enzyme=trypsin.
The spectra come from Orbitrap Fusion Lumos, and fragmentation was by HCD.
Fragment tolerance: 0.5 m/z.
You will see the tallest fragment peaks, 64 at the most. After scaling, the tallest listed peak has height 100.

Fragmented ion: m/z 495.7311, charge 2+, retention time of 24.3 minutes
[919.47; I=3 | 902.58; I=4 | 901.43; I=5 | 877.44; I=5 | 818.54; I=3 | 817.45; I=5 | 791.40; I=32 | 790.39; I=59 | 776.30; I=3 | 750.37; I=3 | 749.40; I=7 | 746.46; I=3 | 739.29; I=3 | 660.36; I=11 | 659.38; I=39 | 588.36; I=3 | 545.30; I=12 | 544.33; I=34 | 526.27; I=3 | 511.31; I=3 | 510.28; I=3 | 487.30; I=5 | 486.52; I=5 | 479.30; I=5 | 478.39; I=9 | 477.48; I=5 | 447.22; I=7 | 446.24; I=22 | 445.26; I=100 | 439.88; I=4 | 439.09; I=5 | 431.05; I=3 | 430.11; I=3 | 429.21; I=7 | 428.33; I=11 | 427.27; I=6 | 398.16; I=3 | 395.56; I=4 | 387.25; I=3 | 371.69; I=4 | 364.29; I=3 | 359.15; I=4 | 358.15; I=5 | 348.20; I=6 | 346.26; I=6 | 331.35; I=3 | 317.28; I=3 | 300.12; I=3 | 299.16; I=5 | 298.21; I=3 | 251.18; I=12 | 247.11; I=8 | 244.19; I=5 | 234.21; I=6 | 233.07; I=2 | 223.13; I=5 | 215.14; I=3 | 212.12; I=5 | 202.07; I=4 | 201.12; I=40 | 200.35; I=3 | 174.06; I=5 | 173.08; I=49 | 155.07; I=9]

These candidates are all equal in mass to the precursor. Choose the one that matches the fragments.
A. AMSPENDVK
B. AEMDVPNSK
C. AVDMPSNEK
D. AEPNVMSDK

B, namely AEMDVPNSK. In terms of matched b and y ions, the counts are 2 for A, 11 for B, 2 for C and 6 for D.

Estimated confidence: very high, 99%
Matched peaks:
173.08 a2+
201.12 b2+
234.21 y2+
348.20 y3+
427.27 y4-H2O+
428.33 y4-NH3+
445.26 y4+
446.24 y4+ M+1
447.22 b4+
526.27 y5-H2O+
544.33 y5+
545.30 y5+ M+1
659.38 y6+
660.36 y6+ M+1
739.29 b7-H2O+
790.39 y7+
791.40 y7+ M+1
901.43 y8-H2O+
919.47 y8+